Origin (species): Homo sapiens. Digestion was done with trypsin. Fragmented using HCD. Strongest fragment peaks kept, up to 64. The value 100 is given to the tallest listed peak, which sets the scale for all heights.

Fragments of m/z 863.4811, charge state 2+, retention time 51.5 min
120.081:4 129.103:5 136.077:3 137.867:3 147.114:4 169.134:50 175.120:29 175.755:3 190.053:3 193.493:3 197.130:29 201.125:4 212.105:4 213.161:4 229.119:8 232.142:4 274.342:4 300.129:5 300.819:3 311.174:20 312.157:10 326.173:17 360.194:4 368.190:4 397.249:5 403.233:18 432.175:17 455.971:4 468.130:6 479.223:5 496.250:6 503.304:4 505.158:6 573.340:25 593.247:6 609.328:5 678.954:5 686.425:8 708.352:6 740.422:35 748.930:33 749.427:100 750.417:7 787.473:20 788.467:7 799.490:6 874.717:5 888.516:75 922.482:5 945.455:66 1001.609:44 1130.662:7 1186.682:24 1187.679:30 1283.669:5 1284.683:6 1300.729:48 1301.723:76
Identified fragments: y1 (175.120), y3 (403.233), y5 (573.340), y6 (686.425), y7 (787.473), y8 (888.516), y9 (1001.609), y10 (1130.662), y11 (1187.679), y12 (1301.723), y14++ (749.427), b2 (229.119), b3 (326.173), y12-NH3 (1284.683), y14-H2O++ (740.422), a2 (201.125), int. PV-CO (169.134), int. PV (197.130), int. VL (213.161), int. PVN (311.174), int. DPV (312.157)
Rank 1: IDPVNGQ[Deamidated]ITTIAVLDR [possible]; else IDPVN[Deamidated]GQITTIAVLDR [unlikely]; else IDPVNGQITTIAVLDR via the M+1 peak [unlikely]
Protein match: Cadherin-2 (CDH2, P19022)
Taxon: Homo sapiens
Neutral mass: 1724.948 Da